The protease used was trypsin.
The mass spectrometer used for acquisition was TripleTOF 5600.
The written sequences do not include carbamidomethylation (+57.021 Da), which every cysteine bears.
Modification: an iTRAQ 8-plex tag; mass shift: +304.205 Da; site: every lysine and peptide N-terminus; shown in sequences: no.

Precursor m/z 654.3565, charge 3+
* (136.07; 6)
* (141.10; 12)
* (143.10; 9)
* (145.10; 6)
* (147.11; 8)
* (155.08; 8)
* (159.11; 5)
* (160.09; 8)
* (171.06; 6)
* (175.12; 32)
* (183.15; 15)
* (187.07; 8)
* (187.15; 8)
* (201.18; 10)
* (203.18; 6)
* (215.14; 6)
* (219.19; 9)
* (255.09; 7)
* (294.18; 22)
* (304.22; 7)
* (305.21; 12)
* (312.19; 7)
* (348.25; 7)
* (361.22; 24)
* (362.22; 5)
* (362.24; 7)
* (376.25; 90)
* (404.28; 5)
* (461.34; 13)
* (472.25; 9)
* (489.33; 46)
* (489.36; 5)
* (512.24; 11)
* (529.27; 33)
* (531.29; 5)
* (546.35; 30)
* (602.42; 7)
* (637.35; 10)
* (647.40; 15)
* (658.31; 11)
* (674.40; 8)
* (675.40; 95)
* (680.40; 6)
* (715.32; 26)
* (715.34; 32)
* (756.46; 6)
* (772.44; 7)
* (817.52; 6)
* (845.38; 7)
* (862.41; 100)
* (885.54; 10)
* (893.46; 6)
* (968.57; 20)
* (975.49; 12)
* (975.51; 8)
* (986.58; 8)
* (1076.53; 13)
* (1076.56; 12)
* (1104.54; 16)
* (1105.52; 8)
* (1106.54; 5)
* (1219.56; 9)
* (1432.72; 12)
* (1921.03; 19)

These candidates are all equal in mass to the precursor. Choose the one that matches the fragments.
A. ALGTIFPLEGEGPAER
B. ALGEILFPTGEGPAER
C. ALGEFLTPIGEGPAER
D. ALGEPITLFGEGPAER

Option D. Matching the b and y ions to the spectrum gives 9 for A, 9 for B, 9 for C and 15 for D.

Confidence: confident
Explained peaks:
862.41,y8
675.40,b4
376.25,b1
489.33,b2
529.27,y5
175.12,y1
715.34,y7
546.35,b3
294.18,internal-PIT-H2O
968.57,b7-H2O
647.40,a4
461.34,a2
1076.53,y10
975.49,y9
512.24,y5-NH3
658.31,y6
885.54,b6
472.25,y4
986.58,b7
155.08,internal-GP
187.07,internal-GE
348.25,a1
312.19,internal-PIT
772.44,b5
845.38,y8-NH3
215.14,internal-IT